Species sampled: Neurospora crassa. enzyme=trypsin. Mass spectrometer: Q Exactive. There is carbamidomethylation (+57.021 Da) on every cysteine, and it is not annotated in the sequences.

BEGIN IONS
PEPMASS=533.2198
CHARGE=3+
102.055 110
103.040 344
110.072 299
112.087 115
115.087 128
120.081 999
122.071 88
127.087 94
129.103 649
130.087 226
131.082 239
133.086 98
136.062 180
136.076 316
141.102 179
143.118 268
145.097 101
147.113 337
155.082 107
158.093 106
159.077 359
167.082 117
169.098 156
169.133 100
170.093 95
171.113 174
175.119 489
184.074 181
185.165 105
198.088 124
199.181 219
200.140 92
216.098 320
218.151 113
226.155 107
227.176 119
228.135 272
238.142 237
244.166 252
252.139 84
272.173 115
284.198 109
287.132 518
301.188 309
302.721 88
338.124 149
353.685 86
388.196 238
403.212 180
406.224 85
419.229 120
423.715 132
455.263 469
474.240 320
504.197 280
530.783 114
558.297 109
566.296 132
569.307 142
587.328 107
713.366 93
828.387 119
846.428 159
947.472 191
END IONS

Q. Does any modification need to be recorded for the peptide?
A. Yes. On the peptide: phosphorylation on T2 and phosphorylation on S4.

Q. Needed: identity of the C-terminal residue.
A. K = lysine.

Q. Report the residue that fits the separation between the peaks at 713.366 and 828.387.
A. The difference is 115.021, which corresponds to aspartate (D), residue mass 115.027.

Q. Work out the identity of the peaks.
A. R-NH3 immonium (112.087) | F immonium (120.081) | y1-H2O+ (129.103) | y1-NH3+ (130.087) | y1+ (147.113) | y2-H2O+ (200.140) | y2+ (218.151) | b2+ (338.124) | y4+ (419.229) | b4-H3PO4+ (504.197) | y5+ (566.296) | y6+ (713.366) | y7+ (828.387)

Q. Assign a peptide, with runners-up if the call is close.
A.
1) RT(ph)PS(ph)PADFFNSAK [0.99]

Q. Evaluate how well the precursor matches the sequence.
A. Against the calculated m/z of 533.2198, the error is +0.1 ppm.

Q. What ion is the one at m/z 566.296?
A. That's y5+ at m/z 566.296, in other words the last 5 residues (FNSAK), charge 1+.

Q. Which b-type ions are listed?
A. b2.

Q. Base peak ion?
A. The identity of the m/z 120.081 peak is F immonium: the immonium ion of phenylalanine.